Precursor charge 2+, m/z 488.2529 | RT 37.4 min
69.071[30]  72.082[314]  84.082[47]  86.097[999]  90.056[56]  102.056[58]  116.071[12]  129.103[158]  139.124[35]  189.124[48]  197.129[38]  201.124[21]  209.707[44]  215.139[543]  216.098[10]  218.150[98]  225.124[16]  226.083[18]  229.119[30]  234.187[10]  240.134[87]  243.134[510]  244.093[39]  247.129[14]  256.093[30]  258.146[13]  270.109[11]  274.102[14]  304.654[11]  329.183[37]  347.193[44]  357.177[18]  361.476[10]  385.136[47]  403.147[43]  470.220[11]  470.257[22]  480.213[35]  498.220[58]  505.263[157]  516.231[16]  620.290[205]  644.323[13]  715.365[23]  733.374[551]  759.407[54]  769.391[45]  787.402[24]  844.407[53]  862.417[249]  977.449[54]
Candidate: IEIDGTEKA (confidence 99%)
Mods: none | Chemical formula: C41H70N10O17 | Mass error: -0.8 ppm | Share of listed intensity explained: 76% | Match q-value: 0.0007 | Source protein: GA-binding protein alpha chain (GABPA, Q06546) | Residues: 12-20 | Taxon: Homo sapiens | Residues the ladder does not order: G5-T6
Fragment annotation:
69.071[30](unassigned)  72.082[314](unassigned)  84.082[47](Imm-K-NH3)  86.097[999](Imm-L/I)  90.056[56](y1)  102.056[58](Imm-E)  116.071[12](unassigned)  129.103[158](unassigned)  139.124[35](unassigned)  189.124[48](unassigned)  197.129[38](unassigned)  201.124[21](y2-NH3)  209.707[44](unassigned)  215.139[543](a2)  216.098[10](unassigned)  218.150[98](y2)  225.124[16](b2-H2O)  226.083[18](unassigned)  229.119[30](int ID)  234.187[10](unassigned)  240.134[87](int EK-H2O)  243.134[510](b2)  244.093[39](unassigned)  247.129[14](unassigned)  256.093[30](int DGT-H2O)  258.146[13](int EK)  270.109[11](unassigned)  274.102[14](int DGT)  304.654[11](unassigned)  329.183[37](y3-H2O)  347.193[44](y3)  357.177[18](unassigned)  361.476[10](unassigned)  385.136[47](unassigned)  403.147[43](int DGTE)  470.220[11](unassigned)  470.257[22](unassigned)  480.213[35](unassigned)  498.220[58](unassigned)  505.263[157](y5)  516.231[16](unassigned)  620.290[205](y6)  644.323[13](unassigned)  715.365[23](y7-H2O)  733.374[551](y7)  759.407[54](unassigned)  769.391[45](unassigned)  787.402[24](unassigned)  844.407[53](y8-H2O)  862.417[249](y8)  977.449[54](unassigned)

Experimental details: The material is from Homo sapiens. Conditions of this sample: material: ovarian tumor tissue; clinical group: high-grade serous ovarian carcinoma; extract: MHC class I immunoprecipitated peptides (W6/32). Protease treatment was omitted before the peptides were measured. Analysis was carried out on Q Exactive HF.